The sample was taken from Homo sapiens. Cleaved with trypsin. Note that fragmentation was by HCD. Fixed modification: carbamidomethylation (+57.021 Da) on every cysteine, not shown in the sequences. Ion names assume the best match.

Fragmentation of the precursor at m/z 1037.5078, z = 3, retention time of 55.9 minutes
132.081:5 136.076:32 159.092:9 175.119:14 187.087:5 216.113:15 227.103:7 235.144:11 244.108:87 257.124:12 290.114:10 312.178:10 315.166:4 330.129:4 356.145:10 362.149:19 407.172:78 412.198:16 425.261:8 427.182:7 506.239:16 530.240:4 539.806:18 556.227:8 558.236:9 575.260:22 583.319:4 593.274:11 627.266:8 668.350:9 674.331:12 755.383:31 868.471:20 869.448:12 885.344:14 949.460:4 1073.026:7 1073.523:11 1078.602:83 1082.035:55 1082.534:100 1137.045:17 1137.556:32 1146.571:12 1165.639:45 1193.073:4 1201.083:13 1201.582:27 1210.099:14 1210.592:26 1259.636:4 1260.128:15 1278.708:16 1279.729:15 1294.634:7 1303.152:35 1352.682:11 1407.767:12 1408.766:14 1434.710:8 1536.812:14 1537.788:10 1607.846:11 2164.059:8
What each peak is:
175.119: y1
312.178: y2
425.261: y3
668.350: y5
755.383: y6
868.471: y7
1078.602: y9
539.806: y9 2+
1165.639: y10
583.319: y10 2+
1278.708: y11
1407.767: y12
1536.812: y13
1607.846: y14
1082.035: y19 2+
1210.099: y21 2+
1259.636: y22 2+
1303.152: y23 2+
1352.682: y24 2+
244.108: b2
407.172: b3
506.239: b4
593.274: b5
1073.026: y19-H2O 2+
1073.523: y19-NH3 2+
1137.045: y20-H2O 2+
1137.556: y20-NH3 2+
1201.083: y21-H2O 2+
1201.582: y21-NH3 2+
1294.634: y23-NH3 2+
575.260: b5-H2O
674.331: b6-H2O
216.113: a2
227.103: int PE
257.124: int QQ
315.166: int SVQ
330.129: int EEA
356.145: int PEE
427.182: int PEEA
556.227: int PEEAE
627.266: int PEEAEA
136.076: Imm-Y
159.092: Imm-W
1082.534: y19 2+ 13C
1210.592: y21 2+ 13C
1408.766: y12 13C
Sequence: GWYVSVQQPEEAEAEELSPLLSNELHR (confident, 99%)
Molecular formula: C137H208N36O47; Calculated mass: 3109.4993 Da; Bond coverage: 18 of 26; Taxon: Homo sapiens; Measured neutral mass: 3109.502 Da